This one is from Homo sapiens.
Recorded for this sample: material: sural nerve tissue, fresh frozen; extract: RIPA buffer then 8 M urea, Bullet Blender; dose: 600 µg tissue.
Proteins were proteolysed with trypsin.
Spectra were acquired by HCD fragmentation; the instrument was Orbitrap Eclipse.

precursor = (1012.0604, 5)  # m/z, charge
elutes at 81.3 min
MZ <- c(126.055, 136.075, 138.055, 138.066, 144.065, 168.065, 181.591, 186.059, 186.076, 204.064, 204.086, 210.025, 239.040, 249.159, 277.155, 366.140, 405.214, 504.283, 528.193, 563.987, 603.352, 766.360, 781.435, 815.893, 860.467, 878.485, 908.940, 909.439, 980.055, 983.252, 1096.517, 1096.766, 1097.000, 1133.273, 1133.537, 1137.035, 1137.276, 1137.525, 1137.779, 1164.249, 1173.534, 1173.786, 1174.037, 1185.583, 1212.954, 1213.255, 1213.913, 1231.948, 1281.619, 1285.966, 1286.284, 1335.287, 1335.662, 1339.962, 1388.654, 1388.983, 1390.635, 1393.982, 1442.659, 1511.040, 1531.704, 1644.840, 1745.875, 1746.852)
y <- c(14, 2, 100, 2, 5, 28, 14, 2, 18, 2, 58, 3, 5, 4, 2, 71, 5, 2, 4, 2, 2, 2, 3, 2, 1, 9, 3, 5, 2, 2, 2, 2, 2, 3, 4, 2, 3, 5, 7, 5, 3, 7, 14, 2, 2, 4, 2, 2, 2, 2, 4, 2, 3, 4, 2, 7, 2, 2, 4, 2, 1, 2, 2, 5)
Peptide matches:
#1 YIQVVYLHNNN(+1768.64)ISVVGSSDFC(+57.02)PPGHNTKK 0.90
Mods: an N-glycan of composition HexNAc4Hex5Fuc1 on N11 and carbamidomethylation on C21 | Calculated monoisotopic mass: 5055.2589 Da | From protein: Decorin (DCN, P07585) | Precursor neutral mass: 5055.266 Da | Order not fixed by the main ion series: Y1-I2, Y6-I12, S13-V14, G16-D19, F20-C21, P23-K29
Annotated peaks: 781.435 (y7) | 878.485 (y8) | 1185.583 (y10) | 1531.704 (y14) | 766.360 (y14²⁺) | 815.893 (y15²⁺) | 908.940 (y17²⁺) | 277.155 (b2) | 405.214 (b3) | 504.283 (b4) | 603.352 (b5) | 860.467 (y8-H2O) | 249.159 (a2) | 138.055 (HexNAc fragment) | 144.065 (HexNAc fragment) | 168.065 (HexNAc-2H2O) | 186.076 (HexNAc-H2O) | 204.086 (HexNAc) | 366.140 (HexHexNAc) | 528.193 (Hex2HexNAc) | 1164.249 (Y1³⁺) | 1231.948 (Y2³⁺) | 1285.966 (Y3³⁺) | 1339.962 (Y4³⁺) | 1393.982 (Y5³⁺) | 1745.875 (Y1²⁺) | 136.075 (immonium Y) | 909.439 (y17²⁺ iso1)